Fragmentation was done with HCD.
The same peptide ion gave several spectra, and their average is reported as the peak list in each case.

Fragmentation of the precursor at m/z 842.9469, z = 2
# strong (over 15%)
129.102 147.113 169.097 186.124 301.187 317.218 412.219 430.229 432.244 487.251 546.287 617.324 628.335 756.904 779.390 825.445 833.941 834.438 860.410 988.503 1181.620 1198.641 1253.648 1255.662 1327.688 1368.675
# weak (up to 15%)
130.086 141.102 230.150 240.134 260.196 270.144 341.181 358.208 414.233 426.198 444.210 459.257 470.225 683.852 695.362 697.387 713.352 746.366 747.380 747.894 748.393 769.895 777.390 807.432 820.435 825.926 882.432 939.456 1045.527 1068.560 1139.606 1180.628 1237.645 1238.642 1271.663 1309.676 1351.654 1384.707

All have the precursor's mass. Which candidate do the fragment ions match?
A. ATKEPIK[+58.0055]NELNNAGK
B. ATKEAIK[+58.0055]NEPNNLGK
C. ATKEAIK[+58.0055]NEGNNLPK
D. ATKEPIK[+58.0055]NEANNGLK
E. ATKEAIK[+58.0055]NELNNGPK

Candidate D: ATKEPIK[+58.0055]NEANNGLK.

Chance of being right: 99%
Interpreted peaks: y1 +K at 147.113, y2 +L at 260.196, y3 +G at 317.218, y9 at 1045.527, y11 +PI at 1255.662, y11++ at 628.335, y12 +E at 1384.707, y13++ +K at 756.904, y14++ +T at 807.432, b3 +ATK at 301.187, b4 +E at 430.229, b12 at 1368.675, b13++ +G at 713.352, b14++ +L at 769.895, y1-H2O at 129.102, y1-NH3 at 130.086, y4-NH3 at 414.233, y11-NH3 at 1238.642, y12-H2O++ at 683.852, y13-H2O++ at 747.894, y13-NH3++ at 748.393, b4-H2O at 412.219, b12-NH3 at 1351.654, p-H2O++ at 833.941, p-NH3++ at 834.438, internal TK at 230.150